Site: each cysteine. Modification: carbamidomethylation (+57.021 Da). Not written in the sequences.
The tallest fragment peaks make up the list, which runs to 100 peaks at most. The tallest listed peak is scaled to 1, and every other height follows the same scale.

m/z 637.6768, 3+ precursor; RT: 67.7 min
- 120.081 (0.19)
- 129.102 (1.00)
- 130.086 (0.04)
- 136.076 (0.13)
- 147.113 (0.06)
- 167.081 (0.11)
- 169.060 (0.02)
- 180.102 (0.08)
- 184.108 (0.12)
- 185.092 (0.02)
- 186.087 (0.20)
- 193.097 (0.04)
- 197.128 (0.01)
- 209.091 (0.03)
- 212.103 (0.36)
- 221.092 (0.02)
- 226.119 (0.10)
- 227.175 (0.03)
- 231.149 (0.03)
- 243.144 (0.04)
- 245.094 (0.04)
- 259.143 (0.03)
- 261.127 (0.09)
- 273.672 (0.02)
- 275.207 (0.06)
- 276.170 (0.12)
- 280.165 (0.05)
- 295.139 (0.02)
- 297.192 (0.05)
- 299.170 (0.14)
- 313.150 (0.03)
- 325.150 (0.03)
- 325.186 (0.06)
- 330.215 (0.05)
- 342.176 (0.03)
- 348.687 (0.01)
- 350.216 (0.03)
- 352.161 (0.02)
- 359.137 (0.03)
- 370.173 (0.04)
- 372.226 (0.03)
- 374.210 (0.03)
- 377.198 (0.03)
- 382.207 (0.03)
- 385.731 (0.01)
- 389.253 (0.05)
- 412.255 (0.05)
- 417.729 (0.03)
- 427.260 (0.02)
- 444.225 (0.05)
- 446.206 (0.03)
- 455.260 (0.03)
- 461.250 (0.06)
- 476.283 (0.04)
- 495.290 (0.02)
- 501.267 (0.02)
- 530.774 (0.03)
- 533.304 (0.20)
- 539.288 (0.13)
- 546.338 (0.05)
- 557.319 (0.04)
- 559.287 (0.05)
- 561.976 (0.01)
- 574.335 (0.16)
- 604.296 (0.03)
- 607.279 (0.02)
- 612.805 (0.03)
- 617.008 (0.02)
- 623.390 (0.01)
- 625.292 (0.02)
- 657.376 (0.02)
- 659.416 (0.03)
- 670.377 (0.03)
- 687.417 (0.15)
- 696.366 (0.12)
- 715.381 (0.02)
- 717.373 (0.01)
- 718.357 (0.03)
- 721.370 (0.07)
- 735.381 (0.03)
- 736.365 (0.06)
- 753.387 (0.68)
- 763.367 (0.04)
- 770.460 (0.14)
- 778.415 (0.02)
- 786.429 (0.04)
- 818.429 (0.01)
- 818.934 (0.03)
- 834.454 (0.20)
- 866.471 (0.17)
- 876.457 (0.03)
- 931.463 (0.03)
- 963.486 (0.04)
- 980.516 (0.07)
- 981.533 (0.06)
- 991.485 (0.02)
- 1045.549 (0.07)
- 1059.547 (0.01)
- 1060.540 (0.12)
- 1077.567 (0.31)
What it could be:
- FKGQILM[Oxidation]PNIGYGSNKK | very high, 99%
Modifications: oxidation on M7
Elemental formula: C86H139N23O24S
Precursor mass error: +0.1 ppm
Explained intensity: 80%
Backbone bonds with an ion: 14 of 16
Source protein: Large ribosomal subunit protein eL32 (RPL32, P62910)
Protein positions: 49-65
Protein's organism: Homo sapiens
Precursor neutral mass: 1910.009 Da
Residues the ladder does not order: F1-K2, G3-Q4
Peak labels:
y1-H2O 129.10
y7 753.39
internal-PN 212.10
y10 1077.57
internal-GQ 186.09
y5 533.30
b7 834.45
imm(F) 120.08
y8 866.47
b5 574.34
b6 687.42
b7-CH4SO 770.46
internal-GQI 299.17
imm(Y) 136.08
y10²⁺ 539.29
y6 696.37
internal-PN-CO 184.11
b2 276.17
y10-NH3 1060.54
internal-LM[Oxidation] 261.13
b9 1045.55
y9 980.52
b4 461.25
y2 275.21
y1 147.11
y7-NH3 736.37
internal-PNI 325.19
y3 389.25
internal-GQIL 412.26
b4-NH3 444.23
a5 546.34
y4 476.28
internal-M[Oxidation]P 245.09
y15-CH4SO²⁺ 786.43
internal-NK 243.14
internal-GY-CO 193.10
y9-NH3 963.49
y1-NH3 130.09
y10-NH3²⁺ 530.77
y7²⁺ 377.20
y3-NH3 372.23
internal-M[Oxidation]PN 359.14
y11²⁺ 612.81
y11-NH3²⁺ 604.30
b7²⁺ 417.73
internal-PNIG 382.21
internal-ILM[Oxidation] 374.21
b2-NH3 259.14
y7-H2O 735.38
internal-IL 227.18
internal-GY 221.09
y6²⁺ 348.69
y15²⁺ 818.43
y13-NH3²⁺ 717.37

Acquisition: This one is from Homo sapiens. Urea lysis with bortezomib; ubiquitylated proteins captured with biotinylated TR-TUBE and streptavidin beads, trypsin digestion, K-ε-GG antibody enrichment of di-Gly peptides, SDB/GC desalting; label-free LC-MS/MS on Q Exactive. Sample conditions: strain: HCT116; material: cells; health: colon carcinoma; treatment: untreated; dose: 0 M; time: 0 min; extract: di-Gly peptide enrichment of TUBE-captured ubiquitylated proteins. Protease used: trypsin. The measurements were made on Q Exactive.